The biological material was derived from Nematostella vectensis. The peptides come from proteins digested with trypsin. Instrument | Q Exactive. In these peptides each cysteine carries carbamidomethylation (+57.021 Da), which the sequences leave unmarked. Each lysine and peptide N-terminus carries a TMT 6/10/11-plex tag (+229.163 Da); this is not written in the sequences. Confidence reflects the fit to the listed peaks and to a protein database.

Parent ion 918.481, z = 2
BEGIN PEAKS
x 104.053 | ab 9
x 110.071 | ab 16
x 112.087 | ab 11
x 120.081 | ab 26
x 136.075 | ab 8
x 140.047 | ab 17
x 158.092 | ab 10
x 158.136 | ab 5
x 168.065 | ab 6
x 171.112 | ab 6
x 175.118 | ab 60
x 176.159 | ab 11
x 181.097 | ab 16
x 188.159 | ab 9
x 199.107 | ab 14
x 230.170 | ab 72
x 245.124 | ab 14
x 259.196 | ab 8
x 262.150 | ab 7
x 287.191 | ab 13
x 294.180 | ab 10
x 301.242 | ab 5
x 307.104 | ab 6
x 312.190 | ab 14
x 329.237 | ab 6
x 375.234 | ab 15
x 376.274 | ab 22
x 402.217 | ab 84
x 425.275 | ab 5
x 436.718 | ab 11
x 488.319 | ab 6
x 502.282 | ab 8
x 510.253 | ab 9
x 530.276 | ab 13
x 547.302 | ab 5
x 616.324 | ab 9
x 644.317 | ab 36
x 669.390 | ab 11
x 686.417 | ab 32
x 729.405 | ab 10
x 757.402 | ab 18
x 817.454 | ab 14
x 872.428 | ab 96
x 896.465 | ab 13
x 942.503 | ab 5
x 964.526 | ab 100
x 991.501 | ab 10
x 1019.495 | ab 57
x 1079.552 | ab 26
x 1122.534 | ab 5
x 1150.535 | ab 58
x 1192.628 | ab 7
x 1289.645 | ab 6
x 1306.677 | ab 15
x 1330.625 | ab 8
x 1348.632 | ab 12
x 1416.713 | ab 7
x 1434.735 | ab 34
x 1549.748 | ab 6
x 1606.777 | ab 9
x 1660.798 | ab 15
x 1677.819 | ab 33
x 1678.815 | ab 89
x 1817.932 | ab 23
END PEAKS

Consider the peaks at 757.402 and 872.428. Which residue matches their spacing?
The distance between the peaks is 115.026, which fits the residue mass of aspartate (D), 115.027.

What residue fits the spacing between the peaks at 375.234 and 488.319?
Taking the difference yields 113.085, in agreement with leucine or isoleucine (L/I), residue mass 113.084.

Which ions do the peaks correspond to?
175.118 -> y1 +R | 262.150 -> y2 +S | 375.234 -> y3 +L | 488.319 -> y4 +I | 686.417 -> y6 +PT | 817.454 -> y7 +M | 964.526 -> y8 +F | 1079.552 -> y9 +D | 1192.628 -> y10 +I | 1306.677 -> y11 +N | 1434.735 -> y12 +Q | 1549.748 -> y13 +D | 287.191 -> b1 +G | 402.217 -> b2 +D | 530.276 -> b3 +Q | 644.317 -> b4 +N | 757.402 -> b5 +I | 872.428 -> b6 +D | 1019.495 -> b7 +F | 1150.535 -> b8 +M | 1348.632 -> b10 +PT | 158.092 -> y1-NH3 | 245.124 -> y2-NH3 | 669.390 -> y6-NH3 | 1289.645 -> y11-NH3 | 1416.713 -> y12-H2O | 1330.625 -> b10-H2O | 259.196 -> a1 | 502.282 -> a3 | 616.324 -> a4 | 729.405 -> a5 | 991.501 -> a7 | 1122.534 -> a8 | 171.112 -> int. PT-CO | 181.097 -> int. PT-H2O | 199.107 -> int. PT | 294.180 -> int. PTI-H2O | 312.190 -> int. PTI | 425.275 -> int. PTIL | 104.053 -> immonium M | 112.087 -> immonium R-NH3 | 120.081 -> immonium F | 230.170 -> intact tag

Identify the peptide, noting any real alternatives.
GDQNIDFMPTILSR, confident

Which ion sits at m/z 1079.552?
What appears at m/z 1079.552 is y9, namely the last 9 residues (DFMPTILSR), charge 1+.

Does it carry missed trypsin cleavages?
Zero.

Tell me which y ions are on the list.
y1, y2, y3, y4, y6, y7, y8, y9, y10, y11, y12 and y13.

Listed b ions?
b1, b2, b3, b4, b5, b6, b7, b8 and b10.